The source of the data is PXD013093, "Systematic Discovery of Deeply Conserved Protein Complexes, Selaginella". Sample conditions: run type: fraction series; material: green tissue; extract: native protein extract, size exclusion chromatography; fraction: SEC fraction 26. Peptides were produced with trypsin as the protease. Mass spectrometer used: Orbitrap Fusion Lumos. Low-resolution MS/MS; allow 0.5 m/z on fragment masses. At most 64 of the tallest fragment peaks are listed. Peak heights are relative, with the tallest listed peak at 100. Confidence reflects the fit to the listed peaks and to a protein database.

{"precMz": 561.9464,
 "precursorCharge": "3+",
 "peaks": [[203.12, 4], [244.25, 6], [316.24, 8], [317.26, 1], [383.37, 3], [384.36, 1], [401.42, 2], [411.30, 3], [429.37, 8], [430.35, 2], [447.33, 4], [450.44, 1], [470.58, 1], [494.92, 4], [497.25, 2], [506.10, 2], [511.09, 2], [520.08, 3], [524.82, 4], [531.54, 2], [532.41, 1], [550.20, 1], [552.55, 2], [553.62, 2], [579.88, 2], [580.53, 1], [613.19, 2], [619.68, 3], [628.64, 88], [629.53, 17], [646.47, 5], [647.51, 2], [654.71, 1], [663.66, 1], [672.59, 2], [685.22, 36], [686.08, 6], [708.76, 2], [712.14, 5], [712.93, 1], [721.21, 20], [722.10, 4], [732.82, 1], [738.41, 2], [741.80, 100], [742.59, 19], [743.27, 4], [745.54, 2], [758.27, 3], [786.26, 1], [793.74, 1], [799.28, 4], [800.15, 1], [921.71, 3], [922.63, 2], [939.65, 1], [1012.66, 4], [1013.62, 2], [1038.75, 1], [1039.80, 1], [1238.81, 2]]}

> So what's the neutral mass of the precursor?
1682.817 Da, where the mass equals 3 times (m/z − 1.00728).

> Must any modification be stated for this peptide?
Negative.

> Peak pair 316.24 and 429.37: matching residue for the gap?
The two peaks differ by 113.13; this matches leucine or isoleucine (L/I), residue mass 113.08.

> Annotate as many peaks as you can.
y2 = 244.25; y6 = 646.47; y11^2+ = 628.64; y12^2+ = 685.22; y13^2+ = 741.80; b2 = 203.12; b3 = 316.24; b4 = 429.37; b9^2+ = 520.08; b13^2+ = 721.21; b4-H2O = 411.30; b13-H2O^2+ = 712.14; b4 iso1 = 430.35; y6 iso1 = 647.51

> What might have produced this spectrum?
- SDLLPHFEVDATDPK (confident, 99%)

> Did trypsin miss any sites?
Zero missed sites.

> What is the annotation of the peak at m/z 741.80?
m/z 741.80: y13^2+, the last 13 residues (LLPHFEVDATDPK), charge 2+.